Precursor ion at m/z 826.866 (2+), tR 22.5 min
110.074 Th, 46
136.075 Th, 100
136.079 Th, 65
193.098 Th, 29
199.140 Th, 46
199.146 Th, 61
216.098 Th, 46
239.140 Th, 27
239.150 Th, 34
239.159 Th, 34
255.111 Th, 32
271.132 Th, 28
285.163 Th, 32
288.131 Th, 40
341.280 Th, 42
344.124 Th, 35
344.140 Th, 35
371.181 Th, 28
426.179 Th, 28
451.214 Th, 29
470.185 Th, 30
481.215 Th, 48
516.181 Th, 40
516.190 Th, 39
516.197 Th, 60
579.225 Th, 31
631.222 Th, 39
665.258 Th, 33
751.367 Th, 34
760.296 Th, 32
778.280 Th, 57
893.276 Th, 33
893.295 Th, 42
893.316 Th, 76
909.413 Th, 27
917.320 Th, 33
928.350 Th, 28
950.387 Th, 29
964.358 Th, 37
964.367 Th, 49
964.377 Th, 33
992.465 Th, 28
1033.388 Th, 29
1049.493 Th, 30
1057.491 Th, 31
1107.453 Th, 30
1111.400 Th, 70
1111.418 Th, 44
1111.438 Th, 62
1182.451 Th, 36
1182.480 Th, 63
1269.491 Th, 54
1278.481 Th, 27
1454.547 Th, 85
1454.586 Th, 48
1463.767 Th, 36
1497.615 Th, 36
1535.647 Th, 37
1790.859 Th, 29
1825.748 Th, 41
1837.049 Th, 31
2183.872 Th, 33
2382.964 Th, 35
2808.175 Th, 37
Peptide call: VVGQSAFADFDGDGHM
Confidence: 99%
Intensity explained: 28%; Bond coverage: 10 of 15; Protein: T-cell immunomodulatory protein (ITFG1, Q8TB96); Residues: 258-273; Protein's organism: Homo sapiens
Peak assignments:
110.074 Th, 46 = imm. H
136.075 Th, 100 = ?
136.079 Th, 65 = ?
193.098 Th, 29 = ?
199.140 Th, 46 = ?
199.146 Th, 61 = b2
216.098 Th, 46 = ?
239.140 Th, 27 = ?
239.150 Th, 34 = ?
239.159 Th, 34 = ?
255.111 Th, 32 = ?
271.132 Th, 28 = ?
285.163 Th, 32 = ?
288.131 Th, 40 = ?
341.280 Th, 42 = ?
344.124 Th, 35 = ?
344.140 Th, 35 = y3
371.181 Th, 28 = ?
426.179 Th, 28 = ?
451.214 Th, 29 = ?
470.185 Th, 30 = ?
481.215 Th, 48 = int FADF
516.181 Th, 40 = ?
516.190 Th, 39 = y5
516.197 Th, 60 = ?
579.225 Th, 31 = ?
631.222 Th, 39 = y6
665.258 Th, 33 = ?
751.367 Th, 34 = ?
760.296 Th, 32 = y7-18
778.280 Th, 57 = y7
893.276 Th, 33 = ?
893.295 Th, 42 = ?
893.316 Th, 76 = y8
909.413 Th, 27 = ?
917.320 Th, 33 = ?
928.350 Th, 28 = ?
950.387 Th, 29 = ?
964.358 Th, 37 = y9
964.367 Th, 49 = ?
964.377 Th, 33 = ?
992.465 Th, 28 = ?
1033.388 Th, 29 = ?
1049.493 Th, 30 = ?
1057.491 Th, 31 = ?
1107.453 Th, 30 = ?
1111.400 Th, 70 = ?
1111.418 Th, 44 = y10
1111.438 Th, 62 = ?
1182.451 Th, 36 = y11
1182.480 Th, 63 = ?
1269.491 Th, 54 = y12
1278.481 Th, 27 = ?
1454.547 Th, 85 = y14
1454.586 Th, 48 = ?
1463.767 Th, 36 = ?
1497.615 Th, 36 = ?
1535.647 Th, 37 = y15-18
1790.859 Th, 29 = ?
1825.748 Th, 41 = ?
1837.049 Th, 31 = ?
2183.872 Th, 33 = ?
2382.964 Th, 35 = ?
2808.175 Th, 37 = ?

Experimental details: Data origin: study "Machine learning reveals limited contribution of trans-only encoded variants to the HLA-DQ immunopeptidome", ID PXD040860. The sample comes from Homo sapiens. Recorded for this sample: run type: fraction series; strain: IHW09061; material: HLA-homozygous B lymphoblastoid cells; medium: RPMI with 15% fetal bovine serum and sodium pyruvate; extract: HLA-DQ-bound peptides (SPVL3 antibody affinity eluate); fraction: RP-HPLC fraction 22. The workflow contained no protease digestion step. The experiment used TripleTOF 5600 as its mass spectrometer.